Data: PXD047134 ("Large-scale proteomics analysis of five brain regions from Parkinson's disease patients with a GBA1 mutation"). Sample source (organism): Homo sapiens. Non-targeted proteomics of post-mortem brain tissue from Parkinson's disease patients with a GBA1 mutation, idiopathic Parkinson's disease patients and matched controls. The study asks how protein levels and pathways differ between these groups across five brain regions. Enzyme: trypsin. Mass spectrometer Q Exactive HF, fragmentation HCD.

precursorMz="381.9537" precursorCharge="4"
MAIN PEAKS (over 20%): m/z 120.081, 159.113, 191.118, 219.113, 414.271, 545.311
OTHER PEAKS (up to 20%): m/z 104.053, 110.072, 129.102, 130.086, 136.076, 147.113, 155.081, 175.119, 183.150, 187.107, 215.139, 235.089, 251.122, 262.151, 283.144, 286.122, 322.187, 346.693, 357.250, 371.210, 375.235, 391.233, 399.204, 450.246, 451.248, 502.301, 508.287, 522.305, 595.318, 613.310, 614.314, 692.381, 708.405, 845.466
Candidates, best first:
- SVLENHHISSVFR, very strong
Molecular formula: C67H105N21O20; Precursor mass error: +0.8 ppm; Backbone bonds with an ion: 8 of 12; Species: Homo sapiens; Observed mass: 1523.786 Da
Peaks accounted for: {"120.081": "imm. F", "159.113": "a2", "322.187": "y2", "595.318": "y5", "110.072": "imm. H", "175.119": "y1", "708.405": "y6", "187.107": "b2", "508.287": "y4", "613.310": "y10++", "845.466": "y7"}
Likely also present: AFMGPLK [z=2] - y1 147.113, b2 219.113, y3 357.250, y4 414.271, y5 545.311, y6 692.381